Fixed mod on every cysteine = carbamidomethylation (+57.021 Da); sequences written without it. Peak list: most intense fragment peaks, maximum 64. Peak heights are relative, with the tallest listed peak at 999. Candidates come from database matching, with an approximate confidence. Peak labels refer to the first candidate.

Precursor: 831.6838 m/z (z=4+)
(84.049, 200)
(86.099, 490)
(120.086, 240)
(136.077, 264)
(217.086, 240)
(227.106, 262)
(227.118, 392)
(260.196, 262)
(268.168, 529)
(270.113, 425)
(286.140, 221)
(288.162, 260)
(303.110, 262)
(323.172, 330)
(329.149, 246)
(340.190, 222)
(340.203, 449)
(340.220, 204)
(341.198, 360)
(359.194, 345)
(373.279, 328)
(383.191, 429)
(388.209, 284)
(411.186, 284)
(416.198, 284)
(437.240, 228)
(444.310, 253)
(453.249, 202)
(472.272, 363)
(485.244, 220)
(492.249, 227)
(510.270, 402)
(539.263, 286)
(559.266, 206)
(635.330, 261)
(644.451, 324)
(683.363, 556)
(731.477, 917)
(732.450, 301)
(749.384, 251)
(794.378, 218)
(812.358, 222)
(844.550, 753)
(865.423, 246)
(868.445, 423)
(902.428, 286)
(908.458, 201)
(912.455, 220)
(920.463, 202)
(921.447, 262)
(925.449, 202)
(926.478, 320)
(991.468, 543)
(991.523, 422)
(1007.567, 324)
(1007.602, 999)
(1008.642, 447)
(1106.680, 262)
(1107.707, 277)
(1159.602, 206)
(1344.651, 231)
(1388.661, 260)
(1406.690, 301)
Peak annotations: 260.196 y2 +LK, 373.279 y3 +L, 444.310 y4 +A, 731.477 y7 +SSL, 844.550 y8 +I, 1007.602 y9 +Y, 1106.680 y10 +V, 416.198 b5, 683.363 b8 +PGL, 868.445 b10 +GQ, 925.449 b11 +G, 1406.690 b16, 1388.661 b16-H2O, 286.140 int AVD, 303.110 int GGGM, 359.194 int SSLA, 383.191 int PAVD, 411.186 int PPTD, 510.270 int PGLGQG, 86.099 Imm-L/I, 136.077 Imm-Y
Sequences that fit: {"LGGGMPGLGQGPPTDAPAVDTAEQVYISSLALLK": "90%"}
Mass error: -1.7 ppm
Cleavages seen: 12 of 33
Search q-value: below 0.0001
Source protein: 26S proteasome non-ATPase regulatory subunit 14 (PSMD14, O00487)
Measured neutral mass: 3322.706 Da
Order not fixed by the main ion series: L1-M5, P6-L8, G9-Q10, P12-A16, P17-Q24, S28-L30, L33-K34

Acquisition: Species of origin: Homo sapiens. Protease: trypsin. The measurements were made on TripleTOF 5600.